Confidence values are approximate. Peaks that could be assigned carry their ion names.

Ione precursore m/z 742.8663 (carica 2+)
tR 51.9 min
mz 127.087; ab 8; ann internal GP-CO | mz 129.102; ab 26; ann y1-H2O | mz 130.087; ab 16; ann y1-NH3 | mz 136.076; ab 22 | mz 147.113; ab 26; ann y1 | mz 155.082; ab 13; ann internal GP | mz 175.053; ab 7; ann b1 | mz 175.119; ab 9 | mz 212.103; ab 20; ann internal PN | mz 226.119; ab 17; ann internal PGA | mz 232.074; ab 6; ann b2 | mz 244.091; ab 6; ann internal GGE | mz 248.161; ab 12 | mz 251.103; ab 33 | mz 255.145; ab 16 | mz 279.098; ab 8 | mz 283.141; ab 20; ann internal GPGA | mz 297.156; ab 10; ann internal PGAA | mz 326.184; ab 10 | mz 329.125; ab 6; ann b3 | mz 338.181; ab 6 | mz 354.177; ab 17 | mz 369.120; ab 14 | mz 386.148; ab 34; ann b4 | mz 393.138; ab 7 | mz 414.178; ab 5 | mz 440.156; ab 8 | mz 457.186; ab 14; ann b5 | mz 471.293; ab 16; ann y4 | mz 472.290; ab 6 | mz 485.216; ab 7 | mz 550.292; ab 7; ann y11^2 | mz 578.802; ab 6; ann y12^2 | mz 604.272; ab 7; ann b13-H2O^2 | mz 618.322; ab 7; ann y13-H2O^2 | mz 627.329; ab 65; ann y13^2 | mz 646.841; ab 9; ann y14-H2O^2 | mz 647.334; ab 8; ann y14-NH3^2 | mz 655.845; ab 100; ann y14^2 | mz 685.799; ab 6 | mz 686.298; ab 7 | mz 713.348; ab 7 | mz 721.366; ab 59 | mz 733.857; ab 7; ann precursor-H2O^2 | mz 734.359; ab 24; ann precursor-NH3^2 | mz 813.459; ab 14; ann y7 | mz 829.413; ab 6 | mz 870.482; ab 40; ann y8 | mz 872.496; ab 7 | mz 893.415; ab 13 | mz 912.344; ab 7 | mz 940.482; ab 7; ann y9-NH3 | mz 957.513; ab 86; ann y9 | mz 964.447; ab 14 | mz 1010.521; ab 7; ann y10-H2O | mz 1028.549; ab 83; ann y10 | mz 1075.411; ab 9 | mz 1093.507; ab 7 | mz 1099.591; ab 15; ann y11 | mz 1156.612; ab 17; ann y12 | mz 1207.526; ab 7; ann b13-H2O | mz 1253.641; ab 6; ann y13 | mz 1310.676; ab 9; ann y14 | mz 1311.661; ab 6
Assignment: [Carbamyl]-MGPGAASGGERPNLK
How sure: confident, 99%
Calculated mass: 1483.7202 Da | Measured neutral mass: 1483.718 Da

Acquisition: Origin (species): Homo sapiens. Sample details: run type: fraction series; strain: HEK293; material: cells; dose: 250 µg peptide; fraction: 05. Protein cleavage by trypsin. Fragmentation mode: HCD.